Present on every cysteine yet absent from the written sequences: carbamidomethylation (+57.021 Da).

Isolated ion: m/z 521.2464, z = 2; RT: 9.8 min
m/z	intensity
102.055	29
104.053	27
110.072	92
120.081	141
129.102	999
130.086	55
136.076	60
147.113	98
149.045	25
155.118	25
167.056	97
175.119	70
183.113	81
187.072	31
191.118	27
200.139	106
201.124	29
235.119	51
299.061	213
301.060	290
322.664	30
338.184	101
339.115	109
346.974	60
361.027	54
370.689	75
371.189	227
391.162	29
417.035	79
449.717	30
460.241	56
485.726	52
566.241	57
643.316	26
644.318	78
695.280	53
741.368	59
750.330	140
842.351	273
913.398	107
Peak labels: 102.055 [imm(E)], 104.053 [imm(M)], 120.081 [imm(F)], 129.102 [y1-H2O], 130.086 [y1-NH3], 147.113 [y1], 183.113 [b2-NH3], 200.139 [b2], 460.241 [b4-H2O], 695.280 [y5], 842.351 [y6], 913.398 [y7]
Proposed sequence: KAFMECQK (98%)
Modified residues: only the fixed ones
Theoretical neutral mass: 1040.4783 Da
Precursor mass error: -0.1 ppm
Matched intensity: 48%
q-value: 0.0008
Source protein: General transcription factor 3C polypeptide 1 (GTF3C1, Q12789)
Neutral mass: 1040.478 Da
Stretches of unproven order: M4-Q7

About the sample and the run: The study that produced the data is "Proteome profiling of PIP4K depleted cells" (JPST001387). Biological source: Homo sapiens. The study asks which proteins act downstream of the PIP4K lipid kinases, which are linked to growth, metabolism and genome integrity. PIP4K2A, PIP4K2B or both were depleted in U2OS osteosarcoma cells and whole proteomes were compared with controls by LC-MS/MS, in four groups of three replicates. The sample: strain: U2OS; material: cells. The digestion used trypsin. The experiment used Q Exactive as its mass spectrometer.